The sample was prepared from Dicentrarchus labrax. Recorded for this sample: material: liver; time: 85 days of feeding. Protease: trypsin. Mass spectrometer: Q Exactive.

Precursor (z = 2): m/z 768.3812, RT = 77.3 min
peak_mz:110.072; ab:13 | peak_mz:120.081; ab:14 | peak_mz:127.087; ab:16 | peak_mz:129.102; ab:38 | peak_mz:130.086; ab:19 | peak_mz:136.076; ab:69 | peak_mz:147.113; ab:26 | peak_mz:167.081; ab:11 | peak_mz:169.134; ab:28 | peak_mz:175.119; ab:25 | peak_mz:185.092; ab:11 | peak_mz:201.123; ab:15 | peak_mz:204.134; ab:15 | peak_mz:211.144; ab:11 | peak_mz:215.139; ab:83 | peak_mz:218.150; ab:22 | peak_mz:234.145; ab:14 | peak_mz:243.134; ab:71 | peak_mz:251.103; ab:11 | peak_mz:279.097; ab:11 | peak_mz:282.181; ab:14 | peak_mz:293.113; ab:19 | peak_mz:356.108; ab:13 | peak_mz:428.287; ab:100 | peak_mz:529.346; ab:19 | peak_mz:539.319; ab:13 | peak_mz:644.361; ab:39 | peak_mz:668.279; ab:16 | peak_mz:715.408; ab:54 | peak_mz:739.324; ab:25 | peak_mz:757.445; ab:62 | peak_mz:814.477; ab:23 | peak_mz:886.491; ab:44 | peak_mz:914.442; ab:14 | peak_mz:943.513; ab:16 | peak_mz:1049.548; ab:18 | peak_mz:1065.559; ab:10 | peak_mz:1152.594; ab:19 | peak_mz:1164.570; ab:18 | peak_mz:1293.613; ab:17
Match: LEEDYELSEPLAK
Confidence: 99%
Elemental formula: C68H106N14O26 | Monoisotopic mass: 1534.7403 Da | Share of listed intensity explained: 67% | Cleavages seen: 9 of 12 | Taxon: Dicentrarchus labrax | Observed mass: 1534.748 Da
Peak assignments: 428.287 is y4, 215.139 is a2, 243.134 is b2, 136.076 is Imm-Y, 757.445 is y7, 886.491 is y8, 644.361 is y6, 129.102 is y1-H2O, 147.113 is y1, 218.150 is y2, 293.113 is int YE, 130.086 is y1-NH3, 1164.570 is y10, 1049.548 is y9, 1293.613 is y11, 201.123 is y2-NH3, 282.181 is int PLA, 539.319 is y5-H2O, 211.144 is int PL, 251.103 is int DY-CO, 279.097 is int DY